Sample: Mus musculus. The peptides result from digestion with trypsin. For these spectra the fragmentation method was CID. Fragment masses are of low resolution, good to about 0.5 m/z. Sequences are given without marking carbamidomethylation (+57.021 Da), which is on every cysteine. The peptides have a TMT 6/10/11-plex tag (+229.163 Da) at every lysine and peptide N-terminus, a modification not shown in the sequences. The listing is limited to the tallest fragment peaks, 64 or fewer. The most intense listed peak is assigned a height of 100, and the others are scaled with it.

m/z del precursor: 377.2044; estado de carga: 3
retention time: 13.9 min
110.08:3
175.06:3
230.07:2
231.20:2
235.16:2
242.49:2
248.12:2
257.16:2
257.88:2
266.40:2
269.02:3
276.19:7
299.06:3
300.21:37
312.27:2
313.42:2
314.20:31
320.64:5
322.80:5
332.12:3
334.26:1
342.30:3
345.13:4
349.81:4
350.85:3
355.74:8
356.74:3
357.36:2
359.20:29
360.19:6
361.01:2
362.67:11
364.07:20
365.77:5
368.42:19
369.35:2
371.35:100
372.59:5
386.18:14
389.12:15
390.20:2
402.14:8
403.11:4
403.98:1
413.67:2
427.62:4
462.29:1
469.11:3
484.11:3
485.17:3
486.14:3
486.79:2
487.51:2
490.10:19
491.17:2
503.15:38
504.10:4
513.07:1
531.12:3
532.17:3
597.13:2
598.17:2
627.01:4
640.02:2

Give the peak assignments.
imm. H 110.08
y1 175.06
y2 276.19
b3^2 314.20
b1 359.20
b1 isotope 360.19
b4-17^2 or b4-18^2 362.67
y6^2 386.18
y3 389.12
y3 isotope 390.20
b2 490.10
b2 isotope 491.17
y4 503.15
y4 isotope 504.10

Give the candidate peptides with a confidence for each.
EMHNLTR
ID confidence: 99%

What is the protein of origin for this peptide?
Serine/threonine-protein kinase RIO3 (Riok3, Q9DBU3), residues 332 to 338.